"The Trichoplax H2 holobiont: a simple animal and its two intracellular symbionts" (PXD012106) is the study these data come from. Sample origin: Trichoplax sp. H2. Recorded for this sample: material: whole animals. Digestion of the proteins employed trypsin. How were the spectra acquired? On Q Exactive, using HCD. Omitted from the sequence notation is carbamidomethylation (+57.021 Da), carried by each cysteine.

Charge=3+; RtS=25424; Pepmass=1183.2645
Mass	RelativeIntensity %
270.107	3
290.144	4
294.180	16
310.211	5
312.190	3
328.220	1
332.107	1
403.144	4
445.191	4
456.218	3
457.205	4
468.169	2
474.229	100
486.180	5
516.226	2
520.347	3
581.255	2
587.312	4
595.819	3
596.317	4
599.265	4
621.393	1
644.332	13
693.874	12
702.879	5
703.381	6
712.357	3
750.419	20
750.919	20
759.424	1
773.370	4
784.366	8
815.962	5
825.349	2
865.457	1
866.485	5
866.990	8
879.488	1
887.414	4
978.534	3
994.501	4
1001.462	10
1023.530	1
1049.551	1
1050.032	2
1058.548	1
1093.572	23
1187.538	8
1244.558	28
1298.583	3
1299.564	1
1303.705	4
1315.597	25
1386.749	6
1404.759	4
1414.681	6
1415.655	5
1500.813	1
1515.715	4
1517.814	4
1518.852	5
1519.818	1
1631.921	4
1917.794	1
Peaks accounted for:
| m/z | ion |
|---|---|
| 290.14 | y2 +DR |
| 474.23 | y4 +PS |
| 587.31 | y5 +L |
| 644.33 | y6 +G |
| 773.37 | y7 +E |
| 887.41 | y8 +N |
| 1001.46 | y9 +N |
| 1187.54 | y10 +W |
| 1244.56 | y11 +G |
| 1315.60 | y12 +A |
| 1515.72 | y14 +TV |
| 310.21 | b3 +VPI |
| 520.35 | b5 +PI |
| 621.39 | b6 +T |
| 865.46 | b8 +ED |
| 1093.57 | b10 +LD |
| 1303.71 | b12 +PL |
| 1404.76 | b13 +T |
| 456.22 | y4-H2O |
| 457.21 | y4-NH3 |
| 1386.75 | b13-H2O |
| 294.18 | int. PIT-H2O |
| 312.19 | int. PIT |
| 328.22 | int. LTL |
| 332.11 | int. TDD |
| 403.14 | int. TDDA |
| 445.19 | int. LTDD |
Top candidate: VPIPITEDLDPLTLLTDDATVAGWNNEGLPSDR
Match confidence: 0.98
Other contenders: none
Modifications: none
Molecular formula: C156H247N39O55
Theoretical neutral mass: 3546.7730 Da
Mass error: -0.4 ppm
Matched intensity: 64%
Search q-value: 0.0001
From protein: AAA+ ATPase domain-containing protein (TRIADDRAFT_20411, B3RPT9)
Observed mass: 3546.772 Da
Residues the ladder does not order: V1-I3, P4-I5, E7-D8, L9-D10, P11-L12, L14-A19, T20-V21, P30-S31, D32-R33